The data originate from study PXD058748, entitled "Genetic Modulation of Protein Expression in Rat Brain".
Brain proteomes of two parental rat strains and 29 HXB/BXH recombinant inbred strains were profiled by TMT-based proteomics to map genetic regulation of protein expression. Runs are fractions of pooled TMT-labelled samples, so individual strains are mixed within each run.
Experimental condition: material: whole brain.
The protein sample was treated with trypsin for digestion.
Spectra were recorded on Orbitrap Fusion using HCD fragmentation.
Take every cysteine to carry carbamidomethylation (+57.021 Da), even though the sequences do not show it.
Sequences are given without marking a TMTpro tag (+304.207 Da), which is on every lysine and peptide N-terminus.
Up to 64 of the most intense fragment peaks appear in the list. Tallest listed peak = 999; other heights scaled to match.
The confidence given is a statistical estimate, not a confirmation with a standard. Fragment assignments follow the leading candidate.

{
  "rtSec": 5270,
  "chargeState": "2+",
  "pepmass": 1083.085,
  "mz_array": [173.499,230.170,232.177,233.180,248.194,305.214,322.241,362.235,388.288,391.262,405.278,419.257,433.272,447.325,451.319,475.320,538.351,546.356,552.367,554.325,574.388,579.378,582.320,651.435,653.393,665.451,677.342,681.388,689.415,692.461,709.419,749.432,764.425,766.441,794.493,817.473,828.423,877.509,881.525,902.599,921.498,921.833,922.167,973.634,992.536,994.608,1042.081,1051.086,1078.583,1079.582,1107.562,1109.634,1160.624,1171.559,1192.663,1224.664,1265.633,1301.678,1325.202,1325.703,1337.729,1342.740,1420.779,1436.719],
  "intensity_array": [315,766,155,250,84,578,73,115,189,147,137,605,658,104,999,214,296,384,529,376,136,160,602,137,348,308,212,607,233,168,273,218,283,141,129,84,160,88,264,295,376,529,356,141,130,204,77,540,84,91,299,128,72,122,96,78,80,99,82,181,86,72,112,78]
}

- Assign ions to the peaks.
  305.214: cleaved tag
391.262: a(1)
419.257: b(1)
451.319: y(1)
552.367: y(2)
554.325: a(2)
582.320: b(2)
653.393: a(3)
665.451: y(3)
681.388: b(3)
764.425: b(4)-CH4SO
794.493: y(4)
828.423: b(4)
877.509: b(5)-CH4SO
881.525: y(5)
992.536: b(6)-CH4SO
994.608: y(6)
1051.086: precursor-CH4SO++
1107.562: b(7)-CH4SO
1109.634: y(7)
1171.559: b(7)
1224.664: y(8)
1420.779: y(10)-CH4SO
1436.719: b(10)-CH4SO

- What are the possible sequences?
  NYVM[Oxidation]IDDISELTK [secure]